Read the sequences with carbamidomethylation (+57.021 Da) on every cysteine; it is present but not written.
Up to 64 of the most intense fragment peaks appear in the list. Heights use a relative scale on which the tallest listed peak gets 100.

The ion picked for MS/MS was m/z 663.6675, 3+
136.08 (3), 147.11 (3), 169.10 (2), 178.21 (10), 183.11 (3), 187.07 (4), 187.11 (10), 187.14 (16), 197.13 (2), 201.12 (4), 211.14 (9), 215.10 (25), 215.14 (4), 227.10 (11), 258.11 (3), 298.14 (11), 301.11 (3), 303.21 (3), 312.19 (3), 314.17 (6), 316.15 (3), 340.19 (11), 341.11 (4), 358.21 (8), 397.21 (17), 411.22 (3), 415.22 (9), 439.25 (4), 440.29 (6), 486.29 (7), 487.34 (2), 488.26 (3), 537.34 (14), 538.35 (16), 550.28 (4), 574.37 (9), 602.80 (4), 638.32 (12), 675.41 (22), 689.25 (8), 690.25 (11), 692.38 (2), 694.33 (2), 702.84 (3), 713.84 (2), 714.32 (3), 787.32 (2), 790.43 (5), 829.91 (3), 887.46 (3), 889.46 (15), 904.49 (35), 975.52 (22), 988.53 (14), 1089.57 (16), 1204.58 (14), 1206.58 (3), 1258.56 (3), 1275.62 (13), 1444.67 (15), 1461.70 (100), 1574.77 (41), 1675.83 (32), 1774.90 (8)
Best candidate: VDVTIGEADNANDTSALRK
Estimated probability: 0.99
Alternatives: none in contention
Molecular formula: C81H137N25O33; Theoretical neutral mass: 1987.9811 Da; Cleavages seen: 15 of 18; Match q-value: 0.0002; Precursor neutral mass: 1987.981 Da; Order not shown by the fragments: V1-D2, N12-D13, A16-L17
Labelled peaks: 147.11 -> y1, 303.21 -> y2, 487.34 -> y4, 574.37 -> y5, 675.41 -> y6, 904.49 -> y8, 975.52 -> y9, 488.26 -> y9 2+, 1089.57 -> y10, 1204.58 -> y11, 602.80 -> y11 2+, 1275.62 -> y12, 638.32 -> y12 2+, 702.84 -> y13 2+, 1461.70 -> y14, 1574.77 -> y15, 1675.83 -> y16, 1774.90 -> y17, 215.10 -> b2, 314.17 -> b3, 415.22 -> b4, 887.46 -> y8-NH3, 694.33 -> y13-NH3 2+, 1444.67 -> y14-NH3, 829.91 -> y16-NH3 2+, 397.21 -> b4-H2O, 187.11 -> a2, 183.11 -> internal VT-H2O, 187.07 -> internal GE, 187.14 -> internal TI-CO, 197.13 -> internal TI-H2O, 201.12 -> internal VT, 215.14 -> internal TI, 258.11 -> internal GEA, 298.14 -> internal DVT-H2O, 301.11 -> internal ADN, 316.15 -> internal DVT

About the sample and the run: Species listed for the study: Spodoptera frugiperda and Trichoplusia ni. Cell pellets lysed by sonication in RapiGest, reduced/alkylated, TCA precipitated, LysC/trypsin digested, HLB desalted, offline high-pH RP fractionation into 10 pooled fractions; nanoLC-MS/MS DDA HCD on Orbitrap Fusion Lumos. The peptides come from proteins digested with trypsin. Fragment peaks have been charge-reduced to 1+ wherever their charge could be determined.